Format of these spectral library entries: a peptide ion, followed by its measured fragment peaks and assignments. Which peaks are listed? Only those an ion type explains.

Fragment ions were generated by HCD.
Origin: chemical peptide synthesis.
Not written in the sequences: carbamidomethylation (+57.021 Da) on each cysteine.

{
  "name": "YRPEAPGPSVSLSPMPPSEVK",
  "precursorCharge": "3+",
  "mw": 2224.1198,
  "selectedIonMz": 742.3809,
  "ms2": [[147.112, 4, "y1"], [201.106, 5, "int(PM-CO)"], [201.123, 5, "int(SL)"], [229.100, 8, "int(PM)"], [246.180, 5, "y2"], [288.156, 4, "int(SLS)"], [303.144, 4, "b2-NH3"], [320.171, 9, "b2"], [328.684, 12, "y6^2"], [434.717, 5, "b8^2"], [442.730, 27, "y8^2"], [469.227, 16, "b9-H2O^2"], [478.234, 8, "b9^2"], [486.248, 14, "y9^2"], [510.253, 4, "int(PPSEV)"], [518.765, 22, "b10-H2O^2"], [527.769, 9, "b10^2"], [546.268, 5, "b4"], [559.310, 5, "y5"], [562.281, 42, "b11-H2O^2"], [571.286, 23, "b11^2"], [617.304, 31, "b5"], [618.821, 22, "b12-H2O^2"], [627.828, 12, "b12^2"], [638.344, 4, "y6-H2O"], [656.361, 87, "y6"], [662.344, 7, "b13-H2O^2"], [662.837, 7, "b13-NH3^2"], [671.344, 39, "b13^2"], [710.872, 5, "b14-H2O^2"], [719.870, 5, "b14^2"], [736.380, 9, "precursor-H2O^3"], [771.379, 13, "b7"], [785.396, 4, "b15^2"], [787.406, 10, "y7"], [884.455, 100, "y8"], [937.456, 10, "b9-H2O"], [953.474, 4, "y19^2"], [955.462, 10, "b9"], [971.487, 63, "y9"], [1026.534, 4, "a10"], [1054.527, 16, "b10"], [1084.571, 10, "y10"], [1123.549, 14, "b11-H2O"], [1141.560, 14, "b11"], [1171.602, 16, "y11"], [1254.650, 12, "b12"], [1341.674, 13, "b13"]]
}
How sure: 99%

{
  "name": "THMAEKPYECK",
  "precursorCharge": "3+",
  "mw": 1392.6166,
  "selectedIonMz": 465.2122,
  "ms2": [[110.071, 4, "H immonium"], [129.102, 41, "y1-H2O"], [130.086, 3, "y1-NH3"], [147.113, 4, "y1"], [175.089, 4, "int(MA-CO)"], [203.084, 6, "int(MA)"], [211.118, 8, "a2"], [239.113, 73, "b2"], [269.105, 3, "int(HM)"], [307.143, 20, "y2"], [332.126, 5, "int(MAE)"], [340.662, 3, "b6-H2O^2"], [348.654, 61, "y5^2"], [370.154, 20, "b3"], [390.165, 3, "int(PYE)"], [398.194, 4, "b7^2"], [412.700, 7, "y6^2"], [418.175, 5, "y3-H2O"], [431.530, 51, "y10^3"], [436.186, 7, "y3"], [441.192, 12, "b4"], [459.208, 8, "precursor-H2O^3"], [459.542, 13, "precursor-H2O^3 isotope"], [468.217, 3, "y7-H2O^2"], [477.223, 4, "y7^2"], [512.741, 23, "y8^2"], [542.239, 5, "a5"], [544.247, 5, "b9^2"], [550.195, 3, "int(PYEC)"], [552.224, 3, "b5-H2O"], [569.256, 3, "y9-H2O^2"], [570.233, 26, "b5"], [578.261, 100, "y9^2"], [599.248, 17, "y4"], [624.264, 4, "b10^2"], [646.790, 3, "y10^2"], [647.291, 4, "y10^2 isotope"], [678.288, 3, "y5-H2O"], [696.301, 57, "y5"], [698.329, 7, "b6"], [824.396, 4, "y6"], [953.436, 4, "y7"]]
}
How sure: 99%